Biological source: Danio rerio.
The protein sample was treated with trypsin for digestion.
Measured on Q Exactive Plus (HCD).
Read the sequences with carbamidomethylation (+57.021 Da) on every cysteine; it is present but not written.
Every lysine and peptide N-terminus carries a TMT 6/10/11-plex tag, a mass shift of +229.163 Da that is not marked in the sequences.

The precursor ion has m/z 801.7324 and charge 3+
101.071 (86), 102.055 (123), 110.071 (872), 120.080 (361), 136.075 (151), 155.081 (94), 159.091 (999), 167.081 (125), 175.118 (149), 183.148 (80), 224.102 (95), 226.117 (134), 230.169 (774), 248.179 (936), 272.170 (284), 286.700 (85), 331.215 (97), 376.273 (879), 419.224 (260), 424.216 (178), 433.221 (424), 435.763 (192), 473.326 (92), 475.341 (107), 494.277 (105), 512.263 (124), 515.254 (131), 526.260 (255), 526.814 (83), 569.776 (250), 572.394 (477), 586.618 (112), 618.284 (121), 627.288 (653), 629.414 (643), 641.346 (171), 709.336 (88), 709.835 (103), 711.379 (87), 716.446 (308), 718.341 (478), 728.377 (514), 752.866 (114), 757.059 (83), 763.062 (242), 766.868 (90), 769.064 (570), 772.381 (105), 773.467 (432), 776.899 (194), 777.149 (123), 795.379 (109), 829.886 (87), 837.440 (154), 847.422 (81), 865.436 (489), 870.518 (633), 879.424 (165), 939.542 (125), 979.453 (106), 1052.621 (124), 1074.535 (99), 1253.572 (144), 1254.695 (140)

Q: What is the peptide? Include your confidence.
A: TYFSHWSDLS[+79.9663]PGSGPVK
Confidence: 99%

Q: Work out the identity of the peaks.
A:
immonium H: 110.071
immonium F: 120.080
immonium Y: 136.075
internal-PG: 155.081
immonium W: 159.091
whole tag: 230.169
y(3)^2: 286.700
b(1): 331.215
y(1): 376.273
b(5)-18^2: 424.216
b(5)^2: 433.221
y(7)^2: 435.763
y(2): 475.341
b(2): 494.277
b(6)^2: 526.260
y(9)-98^2: 526.814
b(7)^2: 569.776
y(3): 572.394
b(8)-18^2: 618.284
b(8)^2: 627.288
y(4): 629.414
b(3): 641.346
y(5): 716.446
b(10)-98^2: 718.341
b(4): 728.377
b(11)-98^2: 766.868
precursor-98^3: 769.064
y(6): 773.467
b(12)-98^2: 795.379
y(13)-17^2: 829.886
a(5): 837.440
b(5)-18: 847.422
b(5): 865.436
y(7): 870.518
y(8)-98: 939.542
y(9)-98: 1052.621
b(8): 1253.572

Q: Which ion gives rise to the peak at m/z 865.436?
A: The annotation at m/z 865.436 is b(5), which stands for the first 5 residues (TYFSH), charge 1+.